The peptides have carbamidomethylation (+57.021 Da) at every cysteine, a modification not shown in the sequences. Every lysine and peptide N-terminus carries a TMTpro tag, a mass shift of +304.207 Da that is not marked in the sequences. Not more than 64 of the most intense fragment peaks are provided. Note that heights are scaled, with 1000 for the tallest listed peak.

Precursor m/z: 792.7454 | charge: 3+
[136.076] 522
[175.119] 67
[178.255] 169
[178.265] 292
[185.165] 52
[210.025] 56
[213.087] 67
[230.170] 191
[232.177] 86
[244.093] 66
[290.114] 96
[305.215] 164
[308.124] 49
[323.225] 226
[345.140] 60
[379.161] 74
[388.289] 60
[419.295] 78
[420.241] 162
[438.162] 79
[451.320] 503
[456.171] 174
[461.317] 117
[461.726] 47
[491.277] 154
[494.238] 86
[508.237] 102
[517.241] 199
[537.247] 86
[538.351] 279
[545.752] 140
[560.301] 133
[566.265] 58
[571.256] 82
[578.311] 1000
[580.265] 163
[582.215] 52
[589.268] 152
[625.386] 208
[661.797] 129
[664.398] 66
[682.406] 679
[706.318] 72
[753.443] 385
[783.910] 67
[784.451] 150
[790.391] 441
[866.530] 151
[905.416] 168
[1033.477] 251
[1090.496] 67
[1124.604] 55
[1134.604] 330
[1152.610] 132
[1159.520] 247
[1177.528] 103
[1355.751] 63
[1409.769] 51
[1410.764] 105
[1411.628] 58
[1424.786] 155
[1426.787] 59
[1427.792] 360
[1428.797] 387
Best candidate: DASPDDQGSYAVIAGSSK, very high, 99%
Theoretical neutral mass: 2375.2102 Da | Source protein: Myosin-binding protein C, cardiac-type (Mybpc3, O70468) | Residues: 70-87 | Protein's organism: Mus musculus
Assigned peaks:
  136.076 immonium Y
  213.087 internal PD
  244.093 internal DQ
  290.114 internal GSY-H2O
  305.215 tag ion
  308.124 internal GSY
  379.161 internal GSYA
  420.241 b1+
  451.320 y1+
  456.171 internal PDDQ
  491.277 b2+
  538.351 y2+
  560.301 b3-H2O+
  578.311 b3+
  625.386 y3+
  664.398 y4-H2O+
  682.406 y4+
  753.443 y5+
  790.391 b5+
  866.530 y6+
  905.416 b6+
  1033.477 b7+
  1090.496 b8+
  1159.520 b9-H2O+
  1177.528 b9+
  1411.628 b11+

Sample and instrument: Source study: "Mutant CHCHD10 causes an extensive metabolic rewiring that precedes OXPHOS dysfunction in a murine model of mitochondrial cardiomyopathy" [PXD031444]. The biological source of the sample is Mus musculus. Recorded for this sample: material: heart. Enzymatic digestion was performed using trypsin. Acquisition: HCD on Orbitrap Fusion Lumos.